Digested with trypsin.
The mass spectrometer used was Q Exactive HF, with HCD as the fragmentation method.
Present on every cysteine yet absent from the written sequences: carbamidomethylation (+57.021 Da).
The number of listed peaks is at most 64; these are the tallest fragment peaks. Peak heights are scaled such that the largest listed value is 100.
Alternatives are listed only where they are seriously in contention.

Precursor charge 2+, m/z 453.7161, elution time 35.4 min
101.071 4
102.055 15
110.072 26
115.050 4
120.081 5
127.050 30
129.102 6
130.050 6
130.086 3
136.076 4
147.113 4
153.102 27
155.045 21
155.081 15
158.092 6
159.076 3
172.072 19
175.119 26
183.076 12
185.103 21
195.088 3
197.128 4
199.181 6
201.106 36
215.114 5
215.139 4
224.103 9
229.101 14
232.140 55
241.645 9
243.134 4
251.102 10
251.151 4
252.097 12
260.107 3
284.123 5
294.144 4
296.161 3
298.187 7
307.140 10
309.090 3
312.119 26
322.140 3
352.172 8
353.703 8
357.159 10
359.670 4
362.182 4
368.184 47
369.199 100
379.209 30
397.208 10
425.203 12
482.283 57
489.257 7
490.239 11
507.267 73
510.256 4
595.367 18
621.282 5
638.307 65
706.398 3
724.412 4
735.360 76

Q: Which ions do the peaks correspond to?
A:
  101.07 Imm-Q
  120.08 Imm-F
  155.05 b(2)-NH3
  158.09 y(1)-NH3
  172.07 b(2)
  175.12 y(1)
  201.11 PM-CO internal
  215.11 y(2)-NH3
  229.10 PM internal
  232.14 y(2)
  252.10 b(3)-NH3
  260.11 MQ internal
  357.16 PMQ internal
  359.67 y(6)-NH3++
  362.18 y(3)-NH3
  368.18 y(6)++
  379.21 y(3)
  425.20 y(7)++
  489.26 y(4)-H2O
  490.24 y(4)-NH3
  507.27 y(4)
  621.28 y(5)-NH3
  638.31 y(5)
  735.36 y(6)

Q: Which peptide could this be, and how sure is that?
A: GNPMQFGR
Estimated confidence: 99%

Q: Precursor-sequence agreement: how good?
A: By calculation the m/z is 453.7162, which means an error of -0.1 ppm.

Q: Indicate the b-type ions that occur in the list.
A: b2.

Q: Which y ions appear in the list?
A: y1, y2, y3, y4, y5, y6 and y7.